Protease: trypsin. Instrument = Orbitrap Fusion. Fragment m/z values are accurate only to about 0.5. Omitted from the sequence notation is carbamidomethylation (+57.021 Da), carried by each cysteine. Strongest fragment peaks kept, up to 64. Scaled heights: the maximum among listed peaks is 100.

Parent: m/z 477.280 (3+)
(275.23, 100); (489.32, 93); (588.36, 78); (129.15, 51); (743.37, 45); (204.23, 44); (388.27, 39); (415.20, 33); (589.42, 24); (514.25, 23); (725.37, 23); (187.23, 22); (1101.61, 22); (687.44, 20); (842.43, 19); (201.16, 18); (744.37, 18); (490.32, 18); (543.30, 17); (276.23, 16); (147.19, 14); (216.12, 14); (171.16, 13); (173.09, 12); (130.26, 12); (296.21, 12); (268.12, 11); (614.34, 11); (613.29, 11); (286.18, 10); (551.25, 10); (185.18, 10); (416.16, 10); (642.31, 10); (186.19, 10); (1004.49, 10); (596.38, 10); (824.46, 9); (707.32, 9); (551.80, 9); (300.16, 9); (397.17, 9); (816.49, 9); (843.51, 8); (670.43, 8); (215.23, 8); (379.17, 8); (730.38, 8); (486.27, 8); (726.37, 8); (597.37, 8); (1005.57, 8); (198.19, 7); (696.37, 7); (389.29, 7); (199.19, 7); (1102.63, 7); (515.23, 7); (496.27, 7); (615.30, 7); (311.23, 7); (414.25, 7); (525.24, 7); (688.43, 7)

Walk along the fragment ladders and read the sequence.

The precursor at m/z 477.280 with charge 3+ has a neutral mass of 1428.818 Da.

From the C-terminus, the y series, with water plus one proton (19.018) as its origin:
y1 147.19: +128.17 = K/Q
y2 204.23: +57.04 = G
y3 275.23: +71.00 = A
y4 388.27: +113.04 = L/I
y5 489.32: +101.05 = T
y6 588.36: +99.04 = V
y7 687.44: +99.08 = V
y8 816.49: +129.05 = E
y10 1004.49: +188.00 = possibly G + M, or S + T (order not shown)
y11 1101.61: +97.12 = P
Last y ion to whole peptide (MH+): 328.22 = an unassigned stretch

With a proton (1.007) as the starting point, the b ladder from the N-terminus reads:
b2 201.16: +200.15 = possibly A + E, or L/I + S, or T + V (order not shown)
b ion 614.34: +413.18 = an unassigned stretch
b ion 743.37: +129.03 = E
b ion 842.43: +99.06 = V

From b 201.16, y 1101.61 and the neutral mass: 128.06 = K/Q

These steps get as far as (200.15 Da)(K/Q)P(188.00 Da)EVVTLAG(K/Q), leaving the gaps open. L stands for leucine or isoleucine, which have the same mass.

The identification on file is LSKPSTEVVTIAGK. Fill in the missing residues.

The gap of 200.15 is LS, calculated 200.116.
The gap of 188.00 is ST, calculated 188.080.
Its calculated mass is 1428.819 Da, and the precursor gives 1428.818.

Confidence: 99%
Annotation: 147.19 (y1); 204.23 (y2); 275.23 (y3); 388.27 (y4); 489.32 (y5); 588.36 (y6); 687.44 (y7); 816.49 (y8); 1004.49 (y10); 1101.61 (y11); 551.25 (y11++); 201.16 (b2); 614.34 (b6); 743.37 (b7); 842.43 (b8); 642.31 (b13++); 129.15 (y1-H2O); 670.43 (y7-NH3); 311.23 (b3-H2O); 496.27 (b5-NH3); 596.38 (b6-H2O); 725.37 (b7-H2O); 824.46 (b8-H2O); 173.09 (a2); 389.29 (y4 isotope); 490.32 (y5 isotope); 589.42 (y6 isotope); 688.43 (y7 isotope); 744.37 (b7 isotope); 843.51 (b8 isotope); 1005.57 (y10 isotope); 1102.63 (y11 isotope)